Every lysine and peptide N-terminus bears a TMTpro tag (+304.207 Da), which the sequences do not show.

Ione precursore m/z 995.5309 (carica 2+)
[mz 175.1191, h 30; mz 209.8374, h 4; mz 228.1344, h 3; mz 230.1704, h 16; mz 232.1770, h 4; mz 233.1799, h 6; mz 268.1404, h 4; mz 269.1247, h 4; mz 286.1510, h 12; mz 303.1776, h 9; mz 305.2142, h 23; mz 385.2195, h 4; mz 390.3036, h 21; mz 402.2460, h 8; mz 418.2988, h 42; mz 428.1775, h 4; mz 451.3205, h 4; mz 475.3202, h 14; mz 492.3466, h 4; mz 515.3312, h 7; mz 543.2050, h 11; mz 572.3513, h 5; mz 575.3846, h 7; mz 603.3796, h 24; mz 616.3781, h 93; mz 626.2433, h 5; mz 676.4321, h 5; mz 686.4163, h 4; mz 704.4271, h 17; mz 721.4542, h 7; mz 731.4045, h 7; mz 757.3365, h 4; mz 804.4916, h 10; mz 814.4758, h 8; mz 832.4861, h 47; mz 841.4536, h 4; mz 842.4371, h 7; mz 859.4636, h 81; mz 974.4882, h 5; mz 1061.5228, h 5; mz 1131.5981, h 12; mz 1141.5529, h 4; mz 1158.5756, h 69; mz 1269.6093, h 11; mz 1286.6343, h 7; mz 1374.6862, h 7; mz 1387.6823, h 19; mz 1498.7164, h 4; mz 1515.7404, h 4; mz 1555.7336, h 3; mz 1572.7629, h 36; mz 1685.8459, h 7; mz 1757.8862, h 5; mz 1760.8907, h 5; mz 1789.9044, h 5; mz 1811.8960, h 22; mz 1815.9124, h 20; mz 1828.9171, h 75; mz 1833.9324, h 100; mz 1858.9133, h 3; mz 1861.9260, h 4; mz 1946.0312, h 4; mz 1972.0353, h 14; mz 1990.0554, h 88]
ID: LGQTQPSDQDTLVQR
ID confidence: 99%
Next best: n/a
Modified residues: only the fixed ones
Formula: C77[13C]7H141N23[15N]2O30
Theoretical neutral mass: 1989.0452 Da
Precursor mass error: +1.0 ppm
Protein's organism: Homo sapiens
Specificity: one end was not made by the enzyme
Order not fixed by the main ion series: none
What each peak is:
* 616.38 = y5
* 1990.06 = parent
* 859.46 = y7
* 1158.58 = y10
* 832.49 = b5
* 418.30 = b1
* 1572.76 = y14
* 175.12 = y1
* 603.38 = b3
* 305.21 = whole tag
* 390.30 = a1
* 1387.68 = y12
* 704.43 = b4
* 475.32 = b2
* 1131.60 = b8
* 286.15 = y2-17
* 543.21 = internal-PSDQD
* 1269.61 = y11-17
* 804.49 = a5
* 303.18 = y2
* 814.48 = b5-18
* 402.25 = y3
* 1286.63 = y11
* 1374.69 = b10
* 575.38 = a3
* 731.40 = y6
* 842.44 = y7-17
* 515.33 = y4
* 974.49 = y8
* 676.43 = a4
* 1061.52 = y9
* 841.45 = y7-18
* 1515.74 = y13
* 1141.55 = y10-17
* 686.42 = b4-18
* 385.22 = y3-17
* 1498.72 = y13-17
* 428.18 = internal-QPSD
* 228.13 = internal-VQ
* 1555.73 = y14-17

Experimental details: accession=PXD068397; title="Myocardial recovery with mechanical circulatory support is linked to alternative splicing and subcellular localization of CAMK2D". This one is from Homo sapiens. The digestion used trypsin. Measured on Q Exactive HF-X. Fragment peaks have been charge-reduced to 1+ wherever their charge could be determined.